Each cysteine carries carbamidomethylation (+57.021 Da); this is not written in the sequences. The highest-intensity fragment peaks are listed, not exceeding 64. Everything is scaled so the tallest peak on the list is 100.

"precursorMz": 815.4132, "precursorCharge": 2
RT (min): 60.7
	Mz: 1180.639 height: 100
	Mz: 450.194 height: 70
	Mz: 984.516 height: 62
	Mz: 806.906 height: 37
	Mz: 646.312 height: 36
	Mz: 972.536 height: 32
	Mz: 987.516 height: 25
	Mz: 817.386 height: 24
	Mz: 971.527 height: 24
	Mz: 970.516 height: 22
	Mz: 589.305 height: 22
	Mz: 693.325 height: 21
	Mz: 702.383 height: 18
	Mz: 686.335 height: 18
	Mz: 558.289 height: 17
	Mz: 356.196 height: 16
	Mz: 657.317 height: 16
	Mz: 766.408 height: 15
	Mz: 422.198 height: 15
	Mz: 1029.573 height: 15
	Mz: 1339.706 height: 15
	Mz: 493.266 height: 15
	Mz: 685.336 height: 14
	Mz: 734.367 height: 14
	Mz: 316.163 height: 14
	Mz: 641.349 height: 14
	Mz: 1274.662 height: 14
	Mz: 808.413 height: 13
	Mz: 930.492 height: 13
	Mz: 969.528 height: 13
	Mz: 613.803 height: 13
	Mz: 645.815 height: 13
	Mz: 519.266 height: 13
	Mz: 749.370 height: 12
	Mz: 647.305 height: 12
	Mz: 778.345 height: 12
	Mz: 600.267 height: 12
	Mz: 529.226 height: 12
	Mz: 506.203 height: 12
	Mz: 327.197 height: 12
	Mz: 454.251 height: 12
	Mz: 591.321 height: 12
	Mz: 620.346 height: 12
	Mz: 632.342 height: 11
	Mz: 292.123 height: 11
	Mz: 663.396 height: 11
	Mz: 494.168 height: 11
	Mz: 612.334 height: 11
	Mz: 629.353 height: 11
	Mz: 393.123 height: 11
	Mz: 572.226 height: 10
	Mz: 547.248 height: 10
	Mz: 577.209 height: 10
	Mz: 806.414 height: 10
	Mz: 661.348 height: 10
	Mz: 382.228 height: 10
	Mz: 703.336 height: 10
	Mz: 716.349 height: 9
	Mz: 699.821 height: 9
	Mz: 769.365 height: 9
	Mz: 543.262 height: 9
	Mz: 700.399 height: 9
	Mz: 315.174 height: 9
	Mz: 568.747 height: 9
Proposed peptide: YQGTPVPANILDWR
Assignment confidence: 0.99
Close rivals: none
PTMs: none | Calculated mass: 1628.8311 Da | Matched intensity: 39% | Termini: one end was not made by the enzyme | Residues the ladder does not order: Y1-Q2, P7-N9, L11-R14
Peak assignments:
292.12	b2
422.20	a4
450.19	b4
529.23	b5-18
547.25	b5
589.31	y4
632.34	y11-18(2+)
641.35	y11(2+)
646.31	b6
661.35	y12-17(2+)
702.38	y5
806.41	precursor-18(2+)
806.91	precursor-17(2+)
984.52	y8
1180.64	y10

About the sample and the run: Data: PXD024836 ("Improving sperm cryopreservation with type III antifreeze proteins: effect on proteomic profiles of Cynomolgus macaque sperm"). Digestion protease: trypsin. Tandem mass spectra were obtained on timsTOF Pro.